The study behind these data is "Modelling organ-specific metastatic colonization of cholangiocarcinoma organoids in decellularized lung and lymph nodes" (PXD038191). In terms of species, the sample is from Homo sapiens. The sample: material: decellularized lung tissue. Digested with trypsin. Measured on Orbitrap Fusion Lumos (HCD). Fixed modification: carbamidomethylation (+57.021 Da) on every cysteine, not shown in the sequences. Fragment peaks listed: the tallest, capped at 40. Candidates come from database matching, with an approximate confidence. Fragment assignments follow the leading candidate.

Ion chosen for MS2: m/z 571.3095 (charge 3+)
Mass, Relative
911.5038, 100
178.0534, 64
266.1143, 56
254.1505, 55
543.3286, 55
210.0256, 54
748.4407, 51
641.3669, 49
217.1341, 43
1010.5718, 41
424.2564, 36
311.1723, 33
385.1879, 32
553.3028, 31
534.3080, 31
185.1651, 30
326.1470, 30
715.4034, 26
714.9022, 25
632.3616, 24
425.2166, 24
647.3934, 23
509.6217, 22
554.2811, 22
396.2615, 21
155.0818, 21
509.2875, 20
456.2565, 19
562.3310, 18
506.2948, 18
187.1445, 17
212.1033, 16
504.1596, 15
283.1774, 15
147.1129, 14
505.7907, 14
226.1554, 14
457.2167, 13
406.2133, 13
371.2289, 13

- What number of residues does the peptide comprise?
  15 residues.

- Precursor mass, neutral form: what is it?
  Neutral mass = 3 × (m/z − 1.00728) = 1710.907 Da.

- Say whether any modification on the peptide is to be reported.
  No, nothing to report.

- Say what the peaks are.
  147.1129: y1
266.1143: b3-H2O
371.2289: GTLV internal
406.2133: y3
456.2565: y7++
505.7907: y8++
506.2948: YTIK internal
509.2875: y13+++
509.6217: y13+++ isotope
534.3080: y4
562.3310: y9++
632.3616: y11-H2O++
641.3669: y11++
647.3934: y5
714.9022: y12++
715.4034: y12++ isotope
748.4407: y6
911.5038: y7
1010.5718: y8

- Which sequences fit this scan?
  EGPFGTLVYTIKQMK
Probability correct: 0.99